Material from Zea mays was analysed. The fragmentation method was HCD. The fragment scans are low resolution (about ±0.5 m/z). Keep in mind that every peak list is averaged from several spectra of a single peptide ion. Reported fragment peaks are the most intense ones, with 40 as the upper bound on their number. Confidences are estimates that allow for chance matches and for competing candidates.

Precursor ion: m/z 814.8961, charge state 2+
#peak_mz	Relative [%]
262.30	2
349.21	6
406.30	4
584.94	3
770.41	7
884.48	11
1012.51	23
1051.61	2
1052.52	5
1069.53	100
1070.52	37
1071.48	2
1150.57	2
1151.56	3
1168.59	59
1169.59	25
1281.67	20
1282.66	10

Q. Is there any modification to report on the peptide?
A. Yes. Modification entry: carbamidomethylation on C12.

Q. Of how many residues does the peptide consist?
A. The peptide is 16 residues long.

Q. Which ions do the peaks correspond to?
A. y2 +SR = 262.30, y3 +S = 349.21, y4 +G = 406.30, y7 +FGC[Carbamidomethyl] = 770.41, y8 +N = 884.48, y10 +GA = 1012.51, y11 +G = 1069.53, y12 +V = 1168.59, y12^2+ = 584.94, y13 +I = 1281.67, y11-H2O = 1051.61, y11-NH3 = 1052.52, y12-H2O = 1150.57, y12-NH3 = 1151.56, y11 isotope = 1070.52, y12 isotope = 1169.59, y13 isotope = 1282.66

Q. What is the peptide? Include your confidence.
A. {"YAIIVGGANFGC[Carbamidomethyl]GSSR": 0.99}

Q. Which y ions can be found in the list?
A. y2, y3, y4, y7, y8, y10, y11, y12 and y13.

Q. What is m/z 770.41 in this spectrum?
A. The peak at m/z 770.41 is assigned to y7, which represents the last 7 residues (FGCGSSR), charge 1+.